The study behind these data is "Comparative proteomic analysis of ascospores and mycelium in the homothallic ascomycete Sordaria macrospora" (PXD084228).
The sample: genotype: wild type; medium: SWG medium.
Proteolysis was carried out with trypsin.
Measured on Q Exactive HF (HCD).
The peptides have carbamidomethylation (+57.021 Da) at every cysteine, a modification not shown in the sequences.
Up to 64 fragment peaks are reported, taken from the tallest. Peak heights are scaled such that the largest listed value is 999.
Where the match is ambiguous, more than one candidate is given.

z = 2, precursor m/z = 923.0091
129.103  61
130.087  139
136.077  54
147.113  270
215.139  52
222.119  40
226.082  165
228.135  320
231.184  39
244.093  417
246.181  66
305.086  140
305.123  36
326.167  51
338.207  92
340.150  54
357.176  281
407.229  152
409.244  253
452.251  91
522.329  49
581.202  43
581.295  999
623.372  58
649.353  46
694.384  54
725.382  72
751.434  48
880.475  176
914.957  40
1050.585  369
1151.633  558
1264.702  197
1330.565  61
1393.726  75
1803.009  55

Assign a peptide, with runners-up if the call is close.
(pyro)-QILNEITGLEQTIYVK
Reliability: 99%

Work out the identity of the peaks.
b5 at 581.30; y10 at 1151.63; int. NE at 244.09; y9 at 1050.59; int. LN at 228.14; int. LNE at 357.18; y1 at 147.11; y3 at 409.24; y11 at 1264.70; y7 at 880.48; int. NE-H2O at 226.08; y1-NH3 at 130.09; b3 at 338.21; b4 at 452.25; y2 at 246.18; y1-H2O at 129.10; y5 at 623.37; b6 at 694.38; imm(Y) at 136.08; int. IT at 215.14; y4 at 522.33; y6 at 751.43

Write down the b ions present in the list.
b3, b4, b5 and b6.

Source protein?
Exportin-T (SMACR_02296, A0A8S8ZLK7), residues 962 to 977.

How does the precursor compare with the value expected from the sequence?
The calculated m/z comes out at 923.0038, for an error of +5.7 ppm.

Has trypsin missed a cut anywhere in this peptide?
It has none.